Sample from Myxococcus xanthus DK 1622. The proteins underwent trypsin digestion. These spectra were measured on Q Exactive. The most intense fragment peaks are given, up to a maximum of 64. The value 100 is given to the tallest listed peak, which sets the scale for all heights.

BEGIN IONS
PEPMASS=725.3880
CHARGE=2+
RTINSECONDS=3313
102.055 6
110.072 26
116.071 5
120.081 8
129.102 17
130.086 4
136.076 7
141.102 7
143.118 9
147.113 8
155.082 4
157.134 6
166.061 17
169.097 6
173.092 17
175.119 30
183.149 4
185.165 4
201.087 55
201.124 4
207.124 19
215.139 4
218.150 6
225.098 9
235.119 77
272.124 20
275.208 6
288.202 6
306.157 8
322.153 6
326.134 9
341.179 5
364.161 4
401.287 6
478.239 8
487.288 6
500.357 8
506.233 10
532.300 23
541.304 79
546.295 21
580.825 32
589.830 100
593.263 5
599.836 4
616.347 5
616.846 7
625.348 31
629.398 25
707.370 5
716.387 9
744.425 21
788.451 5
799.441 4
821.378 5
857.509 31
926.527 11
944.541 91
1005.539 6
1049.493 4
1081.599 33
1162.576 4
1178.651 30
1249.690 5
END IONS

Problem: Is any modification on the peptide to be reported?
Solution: The answer is no.

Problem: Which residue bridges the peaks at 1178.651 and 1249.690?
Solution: The step is 71.039; alanine (A) has residue mass 71.037 and matches it.

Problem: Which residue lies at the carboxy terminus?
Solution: R, arginine.

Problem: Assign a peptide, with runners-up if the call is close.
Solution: AEAPHSLDEVLLR
ID confidence: 0.99
Competing matches: none close

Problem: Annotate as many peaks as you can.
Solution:
102.055 → Imm-E
110.072 → Imm-H
141.102 → AP-CO internal
169.097 → AP internal
173.092 → a2
175.119 → y1
201.087 → b2
201.124 → SL internal
207.124 → PH-CO internal
225.098 → HS internal
235.119 → PH internal
272.124 → b3
288.202 → y2
306.157 → APH internal
322.153 → PHS internal
401.287 → y3
478.239 → a5
500.357 → y4
506.233 → b5
532.300 → y9-H2O(2+)
541.304 → y9(2+)
580.825 → y10-H2O(2+)
589.830 → y10(2+)
593.263 → b6
616.347 → y11-H2O(2+)
616.846 → y11-H2O(2+) M+1
625.348 → y11(2+)
629.398 → y5
716.387 → precursor-H2O(2+)
744.425 → y6
821.378 → b8
857.509 → y7
926.527 → y8-H2O
944.541 → y8
1049.493 → b10
1081.599 → y9
1162.576 → b11
1178.651 → y10
1249.690 → y11

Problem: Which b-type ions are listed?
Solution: b2, b3, b5, b6, b8, b10 and b11.

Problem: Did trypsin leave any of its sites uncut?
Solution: Zero.